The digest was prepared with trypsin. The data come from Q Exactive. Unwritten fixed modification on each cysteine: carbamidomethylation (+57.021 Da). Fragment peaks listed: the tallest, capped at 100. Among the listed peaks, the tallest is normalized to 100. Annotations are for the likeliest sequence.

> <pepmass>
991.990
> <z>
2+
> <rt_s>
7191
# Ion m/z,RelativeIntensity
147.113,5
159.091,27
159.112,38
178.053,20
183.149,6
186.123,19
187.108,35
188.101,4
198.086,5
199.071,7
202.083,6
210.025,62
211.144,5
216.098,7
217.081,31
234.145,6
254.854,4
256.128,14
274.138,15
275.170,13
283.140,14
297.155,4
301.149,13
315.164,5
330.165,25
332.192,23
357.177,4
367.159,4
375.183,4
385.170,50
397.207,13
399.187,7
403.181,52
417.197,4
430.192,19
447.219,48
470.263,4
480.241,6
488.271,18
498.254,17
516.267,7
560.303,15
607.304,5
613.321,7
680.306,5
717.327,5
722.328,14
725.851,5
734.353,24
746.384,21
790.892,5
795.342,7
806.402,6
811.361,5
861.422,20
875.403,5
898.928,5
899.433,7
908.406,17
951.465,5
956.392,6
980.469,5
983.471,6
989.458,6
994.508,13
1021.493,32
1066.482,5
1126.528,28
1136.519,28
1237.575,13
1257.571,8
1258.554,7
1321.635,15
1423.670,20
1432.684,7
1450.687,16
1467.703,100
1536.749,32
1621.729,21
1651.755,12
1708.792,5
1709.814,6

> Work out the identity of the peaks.
m/z 447.219: y4
m/z 560.303: y5 +L
m/z 746.384: y6 +W
m/z 861.422: y7 +D
m/z 989.458: y8 +Q
m/z 1126.528: y9 +H
m/z 1257.571: y10 +M
m/z 1467.703: y12 +PI
m/z 734.353: y12++
m/z 790.892: y13++ +L
m/z 1709.814: y14 +E
m/z 898.928: y15++ +S
m/z 187.108: b2 +SV
m/z 274.138: b3 +S
m/z 403.181: b4 +E
m/z 516.267: b5 +L
m/z 613.321: b6 +P
m/z 994.508: b9 +IMH
m/z 1237.575: b11 +QD
m/z 1423.670: b12 +W
m/z 1536.749: b13 +L
m/z 315.164: y3-H2O
m/z 430.192: y4-NH3
m/z 1450.687: y12-NH3
m/z 725.851: y12-NH3++
m/z 256.128: b3-H2O
m/z 385.170: b4-H2O
m/z 498.254: b5-H2O
m/z 159.112: a2
m/z 488.271: a5
m/z 983.471: precursor-NH3++
m/z 183.149: internal LP-CO
m/z 186.123: internal GK
m/z 199.071: internal SE-H2O
m/z 211.144: internal LP
m/z 217.081: internal SE
m/z 330.165: internal SEL
m/z 607.304: internal PIMHQ
m/z 722.328: internal PIMHQD
m/z 159.091: imm. W
m/z 899.433: y15++ 13C

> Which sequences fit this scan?
- SVSELPIMHQDWLNGKE: confident